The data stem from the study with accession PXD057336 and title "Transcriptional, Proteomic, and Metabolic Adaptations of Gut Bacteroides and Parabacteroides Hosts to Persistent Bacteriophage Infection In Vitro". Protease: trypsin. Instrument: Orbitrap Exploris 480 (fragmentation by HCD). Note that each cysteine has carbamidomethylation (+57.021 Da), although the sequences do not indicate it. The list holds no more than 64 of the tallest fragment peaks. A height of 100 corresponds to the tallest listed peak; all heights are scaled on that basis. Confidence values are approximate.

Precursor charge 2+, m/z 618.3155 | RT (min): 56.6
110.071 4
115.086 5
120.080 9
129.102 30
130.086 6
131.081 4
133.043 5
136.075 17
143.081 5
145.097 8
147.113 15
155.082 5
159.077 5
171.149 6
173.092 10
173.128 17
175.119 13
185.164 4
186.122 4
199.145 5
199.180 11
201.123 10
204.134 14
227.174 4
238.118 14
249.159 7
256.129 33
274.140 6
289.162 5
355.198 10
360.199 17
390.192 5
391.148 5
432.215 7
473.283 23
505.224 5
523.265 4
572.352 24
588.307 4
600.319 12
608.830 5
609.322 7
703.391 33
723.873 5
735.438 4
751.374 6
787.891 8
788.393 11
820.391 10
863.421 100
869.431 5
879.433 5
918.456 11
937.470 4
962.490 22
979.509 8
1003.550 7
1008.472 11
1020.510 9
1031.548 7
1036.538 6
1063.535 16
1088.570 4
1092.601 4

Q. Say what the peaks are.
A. y1 +R (175.12); y2 +N (289.16); y3 +A (360.20); y4 +I (473.28); y5 +V (572.35); y6 +M (703.39); y7 +C (863.42); y7 2+ (432.22); y8 +V (962.49); y9 +T (1063.54); b2 +AT (173.09); b3 +T (274.14); y9-H2O 2+ (523.27); b2-H2O (155.08); b3-H2O (256.13); b4-H2O (355.20); a2 (145.10); int. TV-CO (173.13); int. TV (201.12); int. VCM (391.15); imm C(cam) (133.04)

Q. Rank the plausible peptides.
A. ATTVCMVIANR [high]

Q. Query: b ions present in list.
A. b2 and b3.

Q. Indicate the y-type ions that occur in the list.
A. y1, y2, y3, y4, y5, y6, y7, y8 and y9.

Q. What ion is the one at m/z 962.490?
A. At m/z 962.490: y8, corresponding to the last 8 residues (VCMVIANR), charge 1+.